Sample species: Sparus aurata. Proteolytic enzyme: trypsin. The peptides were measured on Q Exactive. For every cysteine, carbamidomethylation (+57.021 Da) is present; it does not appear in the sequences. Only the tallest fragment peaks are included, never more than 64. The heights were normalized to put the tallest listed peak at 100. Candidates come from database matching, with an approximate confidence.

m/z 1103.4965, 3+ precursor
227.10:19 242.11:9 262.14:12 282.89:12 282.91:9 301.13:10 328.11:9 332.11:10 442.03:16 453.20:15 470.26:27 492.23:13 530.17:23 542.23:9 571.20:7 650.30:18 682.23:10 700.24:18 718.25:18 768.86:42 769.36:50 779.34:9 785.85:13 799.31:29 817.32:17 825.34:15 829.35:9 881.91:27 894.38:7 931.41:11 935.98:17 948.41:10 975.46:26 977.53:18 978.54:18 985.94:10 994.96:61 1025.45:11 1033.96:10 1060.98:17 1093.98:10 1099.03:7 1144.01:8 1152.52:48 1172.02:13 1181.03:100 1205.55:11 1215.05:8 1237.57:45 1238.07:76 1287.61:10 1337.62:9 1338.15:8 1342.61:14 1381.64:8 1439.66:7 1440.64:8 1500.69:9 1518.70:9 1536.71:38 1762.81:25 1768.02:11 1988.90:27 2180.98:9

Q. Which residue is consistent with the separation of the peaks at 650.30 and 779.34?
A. Observed 129.04, residue mass 129.04, matched to glutamate (E).

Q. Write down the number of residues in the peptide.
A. 31 amino acid residues.

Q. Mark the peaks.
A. 227.10 internal PE, 242.11 internal GPS, 262.14 y2, 328.11 b3-H2O, 332.11 internal SED, 453.20 internal PEPE, 492.23 y4, 530.17 b5-H2O, 542.23 internal PSMPE, 650.30 y6, 718.25 b7-H2O, 768.86 y14++, 769.36 y14++ 13C, 779.34 y7, 817.32 b8-H2O, 881.91 y16++, 948.41 b9, 975.46 y9, 985.94 y18-H2O++, 994.96 y18++, 1093.98 b21-H2O++, 1144.01 y21-NH3++, 1152.52 y21++, 1172.02 y22-H2O++, 1181.03 y22++, 1205.55 y11, 1237.57 y23++, 1238.07 y23++ 13C, 1337.62 y25++, 1342.61 y12, 1439.66 y13, 1518.70 y14-H2O, 1536.71 y14, 1762.81 y16, 1988.90 y18

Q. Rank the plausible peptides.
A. ESEDSSTVIGPSMPEPEPPHTEPVESATEDK
Confidence: 0.99
Other possibilities: n/a

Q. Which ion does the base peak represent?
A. The annotation at m/z 1181.03 is y22++, which stands for the last 22 residues (GPSMPEPEPPHTEPVESATEDK), charge 2+.

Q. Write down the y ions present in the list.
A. y2, y4, y6, y7, y9, y11, y12, y13, y14, y16, y18, y21, y22, y23 and y25.

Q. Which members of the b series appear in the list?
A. b9.

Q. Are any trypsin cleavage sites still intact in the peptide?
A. Missed cleavages: none.